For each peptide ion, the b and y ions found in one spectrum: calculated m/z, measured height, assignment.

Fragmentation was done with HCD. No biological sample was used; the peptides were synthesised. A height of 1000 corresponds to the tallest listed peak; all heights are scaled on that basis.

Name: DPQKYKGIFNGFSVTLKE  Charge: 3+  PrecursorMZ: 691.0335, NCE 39
  276.155 <1000> "y2"
  148.060 <648> "y1"
  213.087 <358> "b2"
  490.287 <212> "y4"
  676.388 <187> "y6"
  341.146 <175> "b3"
  389.239 <169> "y3"
  632.304 <135> "b5"
  469.241 <109> "b4"
  880.477 <89> "y8"
  930.504 <61> "b8"
  817.420 <61> "b7"
  823.456 <55> "y7"
  589.356 <54> "y5"
  994.520 <51> "y9"
  760.399 <44> "b6"
  539.290 <38> "b9²⁺"

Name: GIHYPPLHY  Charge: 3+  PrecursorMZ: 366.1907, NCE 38
  308.172 <1000> "b3"
  319.140 <807> "y2"
  529.277 <116> "y4"
  432.224 <100> "y3"
  471.235 <88> "b4"
  626.330 <65> "y5"
  182.081 <49> "y1"
  171.113 <18> "b2"
  568.288 <18> "b5"

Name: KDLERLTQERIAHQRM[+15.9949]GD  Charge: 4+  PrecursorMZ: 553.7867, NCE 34
  695.348 <1000> "y17³⁺"
  674.694 <909> "b16³⁺"
  657.006 <377> "y16³⁺"
  550.275 <371> "y9²⁺"
  573.648 <75> "b14³⁺"
  134.045 <63> "y1"
  619.311 <62> "y15³⁺"
  729.349 <35> "y12²⁺"
  576.297 <34> "y14³⁺"
  622.261 <26> "y5"
  244.129 <25> "b2"
  678.826 <22> "y11²⁺"
  557.299 <20> "b9²⁺"
  795.939 <20> "b13²⁺"
  530.962 <17> "b13³⁺"
  380.164 <17> "y6²⁺"
  642.357 <16> "b5"
  635.349 <15> "b10²⁺"
  785.891 <15> "y13²⁺"
  191.066 <15> "y2"
  524.263 <14> "y13³⁺"
  321.682 <13> "b5²⁺"
  494.203 <11> "y4"
  472.224 <10> "y8²⁺"
  357.213 <10> "b3"
  338.102 <10> "y3"
  486.256 <10> "b4"
  625.682 <9> "b15³⁺"
  367.186 <7> "y9³⁺"
  378.224 <7> "b6²⁺"
  485.276 <7> "b12³⁺"
  423.902 <6> "b10³⁺"